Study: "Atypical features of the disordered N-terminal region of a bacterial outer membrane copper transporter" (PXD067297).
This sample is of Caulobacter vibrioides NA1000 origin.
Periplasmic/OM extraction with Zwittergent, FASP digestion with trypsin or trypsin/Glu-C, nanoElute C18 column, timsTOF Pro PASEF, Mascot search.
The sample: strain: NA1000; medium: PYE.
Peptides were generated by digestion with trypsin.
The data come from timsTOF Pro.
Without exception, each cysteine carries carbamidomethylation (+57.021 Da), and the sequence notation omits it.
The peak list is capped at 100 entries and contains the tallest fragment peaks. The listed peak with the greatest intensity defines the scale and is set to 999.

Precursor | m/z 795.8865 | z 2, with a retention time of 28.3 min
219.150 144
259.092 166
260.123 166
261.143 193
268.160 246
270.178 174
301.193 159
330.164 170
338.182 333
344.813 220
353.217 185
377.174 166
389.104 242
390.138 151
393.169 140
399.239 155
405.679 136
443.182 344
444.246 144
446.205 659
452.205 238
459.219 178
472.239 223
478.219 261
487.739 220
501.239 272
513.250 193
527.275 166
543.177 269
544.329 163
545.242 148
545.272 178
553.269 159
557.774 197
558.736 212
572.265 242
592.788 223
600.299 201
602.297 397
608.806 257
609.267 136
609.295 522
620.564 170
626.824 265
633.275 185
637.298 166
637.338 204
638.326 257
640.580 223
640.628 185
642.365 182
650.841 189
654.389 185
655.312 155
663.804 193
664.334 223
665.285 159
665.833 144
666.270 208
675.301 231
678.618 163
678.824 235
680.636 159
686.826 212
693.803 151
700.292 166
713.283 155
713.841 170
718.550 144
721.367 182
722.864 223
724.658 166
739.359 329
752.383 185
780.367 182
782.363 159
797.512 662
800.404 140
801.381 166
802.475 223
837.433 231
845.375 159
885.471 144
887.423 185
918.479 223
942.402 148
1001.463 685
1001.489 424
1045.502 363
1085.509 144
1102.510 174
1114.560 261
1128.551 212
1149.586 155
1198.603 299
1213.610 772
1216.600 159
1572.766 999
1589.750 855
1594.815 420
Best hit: AMDKVGNEGVITVEE [98%]
Bonds covered: 7 of 14; Specificity: one end was not made by the enzyme; Order taken from the database: A1-D3, N7-E8, G9-V10, T12-E15
Interpreted peaks: 259.092 is y2-H2O | 443.182 is b9-NH3(2+) | 446.205 is b4 | 501.239 is b10(2+) | 527.275 is b5-H2O | 545.272 is b5 | 557.774 is b11(2+) | 602.297 is b6 | 637.338 is y12(2+) | 713.841 is b14-NH3(2+) | 845.375 is b8 | 1001.463 is b10 | 1114.560 is b11 | 1128.551 is y11-NH3